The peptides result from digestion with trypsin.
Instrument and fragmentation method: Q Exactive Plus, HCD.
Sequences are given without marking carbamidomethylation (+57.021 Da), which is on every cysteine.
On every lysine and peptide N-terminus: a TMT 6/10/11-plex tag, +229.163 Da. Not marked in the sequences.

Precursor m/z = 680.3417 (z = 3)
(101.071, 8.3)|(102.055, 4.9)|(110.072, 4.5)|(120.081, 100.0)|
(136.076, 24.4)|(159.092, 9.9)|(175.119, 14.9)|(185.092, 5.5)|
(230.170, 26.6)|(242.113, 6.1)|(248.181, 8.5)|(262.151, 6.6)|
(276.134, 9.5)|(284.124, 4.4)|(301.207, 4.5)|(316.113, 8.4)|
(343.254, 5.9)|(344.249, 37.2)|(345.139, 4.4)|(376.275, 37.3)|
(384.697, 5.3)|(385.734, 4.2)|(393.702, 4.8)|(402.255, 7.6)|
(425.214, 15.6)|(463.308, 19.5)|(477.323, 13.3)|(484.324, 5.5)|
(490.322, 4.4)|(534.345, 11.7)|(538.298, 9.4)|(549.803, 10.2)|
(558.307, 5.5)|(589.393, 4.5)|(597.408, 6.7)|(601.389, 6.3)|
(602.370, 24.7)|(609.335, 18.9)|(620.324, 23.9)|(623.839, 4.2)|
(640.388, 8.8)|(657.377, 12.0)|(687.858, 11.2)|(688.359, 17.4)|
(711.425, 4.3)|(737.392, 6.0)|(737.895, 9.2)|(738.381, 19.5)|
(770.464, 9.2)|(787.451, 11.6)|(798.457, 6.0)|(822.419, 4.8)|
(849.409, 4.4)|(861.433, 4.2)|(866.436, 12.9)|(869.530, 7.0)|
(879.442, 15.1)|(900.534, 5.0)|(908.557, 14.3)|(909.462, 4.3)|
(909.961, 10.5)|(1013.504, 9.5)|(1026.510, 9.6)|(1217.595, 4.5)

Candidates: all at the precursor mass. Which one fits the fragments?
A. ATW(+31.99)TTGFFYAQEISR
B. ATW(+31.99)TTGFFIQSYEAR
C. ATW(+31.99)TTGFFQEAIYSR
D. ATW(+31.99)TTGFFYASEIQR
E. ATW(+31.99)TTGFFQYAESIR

C.

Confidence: 90%
Peaks accounted for: immonium F (120.081); tag ion (230.170); immonium Y (136.076); b3 (620.324); y6 (738.381); y5 (609.335); y3 (425.214); b6 (879.442); y1 (175.119); y7 (866.436); immonium W (159.092); b7 (1026.510); internal FQ (276.134); y8 (1013.504); y4 (538.298); immonium Q (101.071); b2 (402.255); y2 (262.151); immonium E (102.055); b5 (822.419); y10 (1217.595); b1 (301.207); y7-NH3 (849.409); b6-H2O (861.433)